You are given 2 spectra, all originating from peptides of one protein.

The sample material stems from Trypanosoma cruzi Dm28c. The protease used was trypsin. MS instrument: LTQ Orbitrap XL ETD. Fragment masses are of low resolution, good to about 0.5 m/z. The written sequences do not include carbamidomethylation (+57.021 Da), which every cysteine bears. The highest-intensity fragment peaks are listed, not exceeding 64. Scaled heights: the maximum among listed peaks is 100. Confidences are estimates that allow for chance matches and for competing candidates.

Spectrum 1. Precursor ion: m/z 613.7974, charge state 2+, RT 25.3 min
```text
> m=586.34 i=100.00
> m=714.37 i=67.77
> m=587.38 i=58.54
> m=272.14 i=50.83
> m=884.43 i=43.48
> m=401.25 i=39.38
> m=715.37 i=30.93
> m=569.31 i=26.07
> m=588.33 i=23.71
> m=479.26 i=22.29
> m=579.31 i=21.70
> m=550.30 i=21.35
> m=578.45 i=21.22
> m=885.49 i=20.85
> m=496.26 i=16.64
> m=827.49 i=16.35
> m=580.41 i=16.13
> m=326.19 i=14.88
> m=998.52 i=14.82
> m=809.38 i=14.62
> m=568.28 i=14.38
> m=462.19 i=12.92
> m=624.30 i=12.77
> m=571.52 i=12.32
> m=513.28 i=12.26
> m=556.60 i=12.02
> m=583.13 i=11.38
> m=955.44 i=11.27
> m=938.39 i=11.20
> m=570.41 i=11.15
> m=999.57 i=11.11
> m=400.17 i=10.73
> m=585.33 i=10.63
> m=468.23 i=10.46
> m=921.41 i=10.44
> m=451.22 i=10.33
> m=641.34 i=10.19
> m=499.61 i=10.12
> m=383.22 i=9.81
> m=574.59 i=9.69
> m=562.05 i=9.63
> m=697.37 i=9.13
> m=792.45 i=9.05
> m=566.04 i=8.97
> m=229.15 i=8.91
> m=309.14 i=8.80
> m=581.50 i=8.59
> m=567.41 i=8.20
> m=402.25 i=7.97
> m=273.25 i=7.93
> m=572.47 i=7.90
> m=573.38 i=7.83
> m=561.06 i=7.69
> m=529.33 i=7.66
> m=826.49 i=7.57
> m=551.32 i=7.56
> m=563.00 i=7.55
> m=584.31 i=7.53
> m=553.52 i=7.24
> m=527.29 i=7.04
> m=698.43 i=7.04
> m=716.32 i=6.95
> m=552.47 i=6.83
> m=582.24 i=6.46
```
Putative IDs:
#1 NNNGLQGQEPR, probability 0.99
Fragment annotation:
586.34  y5
714.37  y6
272.14  y2
884.43  y8
401.25  y3
715.37  y6 13C
569.31  y5-NH3
885.49  y8 13C
496.26  b5-NH3
827.49  y7
326.19  b3-NH3
998.52  y9
809.38  b8-NH3
568.28  y5-H2O
624.30  b6-NH3
513.28  b5
955.44  b9
938.39  b9-NH3
570.41  y5-NH3 13C
999.57  y9 13C
400.17  b4
641.34  b6
383.22  b4-NH3 or y3-H2O
697.37  y6-NH3
229.15  b2
402.25  y3 13C
529.33  y4
826.49  b8

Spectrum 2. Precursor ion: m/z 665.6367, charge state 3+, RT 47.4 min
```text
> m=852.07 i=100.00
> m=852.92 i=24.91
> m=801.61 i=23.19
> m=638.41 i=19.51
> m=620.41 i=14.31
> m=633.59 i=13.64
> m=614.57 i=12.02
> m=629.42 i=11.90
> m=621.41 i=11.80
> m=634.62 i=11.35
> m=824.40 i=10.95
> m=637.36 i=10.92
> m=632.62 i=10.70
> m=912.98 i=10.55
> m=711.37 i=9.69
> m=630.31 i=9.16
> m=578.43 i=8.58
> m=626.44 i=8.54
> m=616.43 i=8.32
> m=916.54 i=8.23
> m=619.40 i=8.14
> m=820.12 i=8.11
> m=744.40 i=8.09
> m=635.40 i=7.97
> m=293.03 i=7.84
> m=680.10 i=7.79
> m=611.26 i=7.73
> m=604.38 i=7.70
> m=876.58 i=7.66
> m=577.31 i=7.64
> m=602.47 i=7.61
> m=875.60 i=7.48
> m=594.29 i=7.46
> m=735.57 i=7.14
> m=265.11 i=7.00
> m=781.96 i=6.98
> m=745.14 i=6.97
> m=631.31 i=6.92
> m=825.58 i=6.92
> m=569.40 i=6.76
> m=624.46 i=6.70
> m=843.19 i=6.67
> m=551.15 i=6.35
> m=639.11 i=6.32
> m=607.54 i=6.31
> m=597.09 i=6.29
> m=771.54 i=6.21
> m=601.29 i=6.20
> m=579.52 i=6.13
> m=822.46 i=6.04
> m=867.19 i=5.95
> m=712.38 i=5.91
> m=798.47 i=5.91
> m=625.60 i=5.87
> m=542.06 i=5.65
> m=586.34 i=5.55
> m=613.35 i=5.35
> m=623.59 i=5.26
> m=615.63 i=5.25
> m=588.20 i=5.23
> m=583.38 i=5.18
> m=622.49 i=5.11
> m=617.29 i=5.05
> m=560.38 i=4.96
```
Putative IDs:
#1 YETNEMAM[Oxidation]NAINALHEK, probability 0.95
Fragment annotation:
852.07  y15++
801.61  y14++
614.57  y11++
824.40  y7
637.36  b5
711.37  y6
744.40  y13++
293.03  b2
265.11  a2
825.58  y7 13C

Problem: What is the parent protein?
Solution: RNA-binding protein (TCDM_02352, V5BM16).

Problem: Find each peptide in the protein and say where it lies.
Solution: YETNEMAMNAINALHEK (127-143), NNNGLQGQEPR (358-368).

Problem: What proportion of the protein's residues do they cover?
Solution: Covered residues: 28/382 (7%).